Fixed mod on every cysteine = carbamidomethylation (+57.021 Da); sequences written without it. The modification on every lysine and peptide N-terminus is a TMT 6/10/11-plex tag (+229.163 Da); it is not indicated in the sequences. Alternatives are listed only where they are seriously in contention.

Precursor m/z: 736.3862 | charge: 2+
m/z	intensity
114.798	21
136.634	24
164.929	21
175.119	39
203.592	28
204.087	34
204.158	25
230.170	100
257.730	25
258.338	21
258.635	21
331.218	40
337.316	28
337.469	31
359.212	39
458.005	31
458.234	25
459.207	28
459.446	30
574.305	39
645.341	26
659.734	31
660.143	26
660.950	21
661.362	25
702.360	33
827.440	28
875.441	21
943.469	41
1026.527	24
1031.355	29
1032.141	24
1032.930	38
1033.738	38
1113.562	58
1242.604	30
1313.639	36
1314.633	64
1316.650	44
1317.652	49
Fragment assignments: 175.119: y1, 827.440: y9, 1026.527: y12, 1113.562: y13, 359.212: b1, 574.305: b4, 645.341: b5, 702.360: b6, 943.469: b9, 331.218: a1, 230.170: intact tag
ID: ESGAAGPSGPIGSR
Confidence in the match: 0.99
Formula: C58[13C]4H103N18[15N]O22 | Monoisotopic mass: 1470.7630 Da | Mass error: -3.5 ppm | Intensity explained: 35% | Bonds covered: 7 of 13 | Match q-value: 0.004 | Order not shown by the fragments: G3-A4, P7-G9, P10-S13

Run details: The sample was sourced from Mus musculus. Conditions of this sample: material: primary lung fibroblasts; tmt channels: control, hypoosmotic, hyperosmotic, low temperature, high temperature (duplicates) mixed in one run. Protease: trypsin. Tandem mass spectra were obtained on Q Exactive by means of HCD fragmentation.